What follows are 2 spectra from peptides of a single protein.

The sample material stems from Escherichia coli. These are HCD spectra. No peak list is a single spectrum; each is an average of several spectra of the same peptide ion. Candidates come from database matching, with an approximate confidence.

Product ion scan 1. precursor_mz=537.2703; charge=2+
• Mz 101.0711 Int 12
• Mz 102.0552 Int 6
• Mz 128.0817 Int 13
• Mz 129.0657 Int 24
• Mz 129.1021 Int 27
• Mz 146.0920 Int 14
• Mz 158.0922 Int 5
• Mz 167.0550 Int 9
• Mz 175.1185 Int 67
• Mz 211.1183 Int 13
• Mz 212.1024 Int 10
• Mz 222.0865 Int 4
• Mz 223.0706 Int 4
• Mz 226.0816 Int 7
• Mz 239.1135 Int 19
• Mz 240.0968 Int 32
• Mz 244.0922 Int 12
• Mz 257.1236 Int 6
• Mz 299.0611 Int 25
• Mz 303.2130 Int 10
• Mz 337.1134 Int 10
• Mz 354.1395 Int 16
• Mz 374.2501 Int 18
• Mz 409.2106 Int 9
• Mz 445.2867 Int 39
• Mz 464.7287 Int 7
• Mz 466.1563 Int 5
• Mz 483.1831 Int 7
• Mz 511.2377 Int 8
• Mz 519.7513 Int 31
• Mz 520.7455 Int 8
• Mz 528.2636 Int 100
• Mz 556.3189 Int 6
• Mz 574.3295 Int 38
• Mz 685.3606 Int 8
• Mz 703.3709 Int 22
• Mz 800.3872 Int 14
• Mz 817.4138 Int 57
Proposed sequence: QQNEEAAKR
ID confidence: very strong
Explained peaks:
  175.12 y1+
  303.21 y2+
  374.25 y3+
  445.29 y4+
  574.33 y5+
  703.37 y6+
  817.41 y7+
  409.21 y7++
  257.12 b2+
  158.09 y1-NH3+
  556.32 y5-H2O+
  685.36 y6-H2O+
  800.39 y7-NH3+
  464.73 y8-NH3++
  239.11 b2-H2O+
  240.10 b2-NH3+
  354.14 b3-NH3+
  483.18 b4-NH3+
  101.07 a1+
  528.26 precursor-H2O++
  226.08 NE-H2O internal
  244.09 NE internal
  102.06 immonium E

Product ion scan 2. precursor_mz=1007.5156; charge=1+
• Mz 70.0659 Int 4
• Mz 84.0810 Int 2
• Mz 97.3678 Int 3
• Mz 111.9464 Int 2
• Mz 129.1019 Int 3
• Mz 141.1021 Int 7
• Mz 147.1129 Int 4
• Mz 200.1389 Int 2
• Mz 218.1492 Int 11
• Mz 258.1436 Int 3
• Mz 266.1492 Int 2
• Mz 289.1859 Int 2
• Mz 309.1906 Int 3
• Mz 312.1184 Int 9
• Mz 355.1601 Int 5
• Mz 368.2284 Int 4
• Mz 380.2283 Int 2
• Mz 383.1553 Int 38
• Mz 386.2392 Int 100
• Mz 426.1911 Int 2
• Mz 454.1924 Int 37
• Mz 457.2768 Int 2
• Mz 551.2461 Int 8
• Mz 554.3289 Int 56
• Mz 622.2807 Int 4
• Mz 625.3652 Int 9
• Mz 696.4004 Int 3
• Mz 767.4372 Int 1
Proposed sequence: Q[Gln->pyro-Glu]EAAAPAPAAK
ID confidence: very strong
Explained peaks:
  147.11 y1+
  218.15 y2+
  289.19 y3+
  386.24 y4+
  457.28 y5+
  554.33 y6+
  625.37 y7+
  696.40 y8+
  767.44 y9+
  312.12 b3+
  383.16 b4+
  454.19 b5+
  551.25 b6+
  622.28 b7+
  129.10 y1-H2O+
  200.14 y2-H2O+
  368.23 y4-H2O+
  355.16 a4+
  426.19 a5+
  266.15 PAP internal
  70.07 immonium P
  84.08 immonium K-NH3

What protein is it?
Dihydrolipoyllysine-residue acetyltransferase component of pyruvate dehydrogenase complex (aceF, P06959).

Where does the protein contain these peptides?
QEAAAPAPAAK (292-302), QQNEEAAKR (443-451).

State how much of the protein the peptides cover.
3% of the protein: 20 of 630 residues.